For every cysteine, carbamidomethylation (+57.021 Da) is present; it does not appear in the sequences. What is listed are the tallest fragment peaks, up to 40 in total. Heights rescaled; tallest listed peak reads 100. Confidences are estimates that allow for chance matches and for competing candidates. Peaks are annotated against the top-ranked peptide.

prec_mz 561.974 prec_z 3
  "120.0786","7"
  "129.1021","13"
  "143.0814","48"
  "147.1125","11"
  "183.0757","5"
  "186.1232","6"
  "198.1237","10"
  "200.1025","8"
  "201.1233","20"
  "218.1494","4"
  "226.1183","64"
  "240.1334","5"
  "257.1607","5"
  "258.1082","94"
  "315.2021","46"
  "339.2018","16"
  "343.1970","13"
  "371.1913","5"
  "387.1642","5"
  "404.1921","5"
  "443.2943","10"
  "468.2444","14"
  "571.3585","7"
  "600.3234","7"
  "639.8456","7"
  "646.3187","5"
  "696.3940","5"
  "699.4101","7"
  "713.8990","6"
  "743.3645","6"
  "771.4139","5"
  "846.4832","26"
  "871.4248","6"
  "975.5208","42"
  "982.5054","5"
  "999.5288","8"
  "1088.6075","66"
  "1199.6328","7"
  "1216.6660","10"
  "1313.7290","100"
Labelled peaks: 147.1125: y1 | 218.1494: y2 | 315.2021: y3 | 443.2943: y4 | 571.3585: y5 | 699.4101: y6 | 846.4832: y7 | 975.5208: y8 | 1088.6075: y9 | 1216.6660: y10 | 1313.7290: y11 | 713.8990: y12^2 | 771.4139: y13^2 | 143.0814: b2 | 258.1082: b3 | 371.1913: b4 | 468.2444: b5 | 129.1021: y1-18 | 201.1233: y2-17 | 1199.6328: y10-17 | 600.3234: y10-17^2 | 343.1970: a4 | 198.1237: internal PQ-28 | 226.1183: internal PQ | 257.1607: internal QK | 339.2018: internal LPQ | 404.1921: internal FQQ | 120.0786: imm F
ID: AADLPQLEFQQKPAK - firm, 99%
Modifications: none | Elemental formula: C76H122N20O23 | Monoisotopic mass: 1682.8992 Da | Matched intensity: 90% | Measured neutral mass: 1682.900 Da | Stretches of unproven order: none

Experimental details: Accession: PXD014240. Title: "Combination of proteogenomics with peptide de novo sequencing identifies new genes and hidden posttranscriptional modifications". In terms of species, the sample is from Sordaria macrospora. Sample conditions: strain: R19027 (wild type); genotype: wild type; genome: PRJNA391581; material: mycelium; time: 7 days; medium: BMM liquid medium; method: trypsin digestion, pH 8. The peptides result from digestion with trypsin.